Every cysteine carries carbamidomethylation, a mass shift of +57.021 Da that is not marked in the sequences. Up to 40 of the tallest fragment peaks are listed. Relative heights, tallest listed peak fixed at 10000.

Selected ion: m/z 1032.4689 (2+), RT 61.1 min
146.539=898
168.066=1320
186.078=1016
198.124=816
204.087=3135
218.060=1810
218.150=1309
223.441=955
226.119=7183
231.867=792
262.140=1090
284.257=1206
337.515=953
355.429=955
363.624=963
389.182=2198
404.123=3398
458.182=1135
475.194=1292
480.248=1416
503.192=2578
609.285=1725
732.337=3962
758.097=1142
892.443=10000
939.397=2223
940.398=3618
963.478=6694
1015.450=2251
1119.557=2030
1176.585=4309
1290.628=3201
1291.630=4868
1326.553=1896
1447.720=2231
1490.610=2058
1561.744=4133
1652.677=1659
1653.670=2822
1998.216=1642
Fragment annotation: 218.060 is b2; 262.140 is y2; 404.123 is b4; 475.194 is a5; 480.248 is y4; 503.192 is b5; 609.285 is y5; 892.443 is y8; 963.478 is y9; 1119.557 is y11; 1176.585 is y12; 1291.630 is y13; 1447.720 is y15; 1561.744 is y16
Candidate: GCGEVNGVN(+0.98)GGVAPSVEAFDK
Conf.: probable
Also possible: GCGEVN(+0.98)GVNGGVAPSVEAFDK, unlikely
The fragments leave the site open.
Elemental formula: C86H134N24O33S | Calculated mass: 2062.9266 Da | Precursor error: -1.6 ppm | Explained intensity: 48% | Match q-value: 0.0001 | Protein: Adenylyl cyclase-associated protein 2 (Cap2, Q9CYT6) | Location: 31-51 | Observed mass: 2062.923 Da | Order taken from the database: G1-C2, G3-E4, G7-V8, G11-V12, P14-V16, A18-F19, D20-K21

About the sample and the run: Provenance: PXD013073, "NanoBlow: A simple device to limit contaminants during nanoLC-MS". Source species: Mus musculus. Recorded for this sample: material: brain tryptic digest; dose: 100 ng peptide injected. Protease for the digest: trypsin. The measurements used Q Exactive as the mass spectrometer and HCD for fragmentation.